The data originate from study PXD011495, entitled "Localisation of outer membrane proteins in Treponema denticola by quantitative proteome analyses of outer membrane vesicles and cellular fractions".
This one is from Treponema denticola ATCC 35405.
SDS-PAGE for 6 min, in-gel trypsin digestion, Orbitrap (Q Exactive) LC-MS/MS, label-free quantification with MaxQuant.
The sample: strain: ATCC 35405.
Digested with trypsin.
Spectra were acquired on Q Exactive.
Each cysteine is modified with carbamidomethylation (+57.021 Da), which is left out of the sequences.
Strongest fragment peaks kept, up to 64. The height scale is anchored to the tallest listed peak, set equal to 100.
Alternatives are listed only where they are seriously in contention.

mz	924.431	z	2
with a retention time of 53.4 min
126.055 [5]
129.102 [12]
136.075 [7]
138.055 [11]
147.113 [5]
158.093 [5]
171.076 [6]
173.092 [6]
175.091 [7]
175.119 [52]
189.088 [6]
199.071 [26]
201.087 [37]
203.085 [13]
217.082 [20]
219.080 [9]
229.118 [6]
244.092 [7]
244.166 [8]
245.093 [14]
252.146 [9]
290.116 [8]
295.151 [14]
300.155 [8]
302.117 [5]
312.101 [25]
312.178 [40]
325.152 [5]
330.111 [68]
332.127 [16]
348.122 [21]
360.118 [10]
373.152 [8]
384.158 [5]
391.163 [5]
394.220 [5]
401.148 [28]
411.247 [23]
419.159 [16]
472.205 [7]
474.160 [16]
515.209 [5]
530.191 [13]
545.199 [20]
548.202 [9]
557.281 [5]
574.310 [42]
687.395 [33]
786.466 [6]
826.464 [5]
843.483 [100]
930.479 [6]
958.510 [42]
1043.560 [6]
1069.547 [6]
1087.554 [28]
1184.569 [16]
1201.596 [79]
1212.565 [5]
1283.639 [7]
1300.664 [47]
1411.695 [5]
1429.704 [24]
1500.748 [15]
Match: ESMAEVNEDGVIYVHR, 99%
Modifications: none
Elemental formula: C78H122N22O28S
Calculated mass: 1846.8520 Da
Matched intensity: 83%
Bonds covered: 14 of 15
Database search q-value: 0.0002
Taxon: Treponema denticola
Neutral mass: 1846.847 Da
Ion assignments: 136.075 [imm Y], 158.093 [y1-NH3], 173.092 [internal AE-CO], 175.091 [internal MA-CO], 175.119 [y1], 189.088 [a2], 199.071 [b2-H2O], 201.087 [internal AE], 203.085 [internal MA], 217.082 [b2], 219.080 [internal SM], 229.118 [internal EV], 244.092 [internal NE], 290.116 [internal SMA], 295.151 [y2-NH3], 300.155 [internal AEV], 312.178 [y2], 330.111 [b3-H2O], 332.127 [internal MAE], 348.122 [b3], 391.163 [a4], 394.220 [y3-NH3], 401.148 [b4-H2O], 411.247 [y3], 419.159 [b4], 472.205 [internal EVNE], 530.191 [b5-H2O], 548.202 [b5], 557.281 [y4-NH3], 574.310 [y4], 687.395 [y5], 786.466 [y6], 826.464 [y7-NH3], 843.483 [y7], 958.510 [y8], 1069.547 [y9-H2O], 1087.554 [y9], 1184.569 [y10-NH3], 1201.596 [y10], 1283.639 [y11-NH3], 1300.664 [y11], 1411.695 [y12-H2O], 1429.704 [y12], 1500.748 [y13]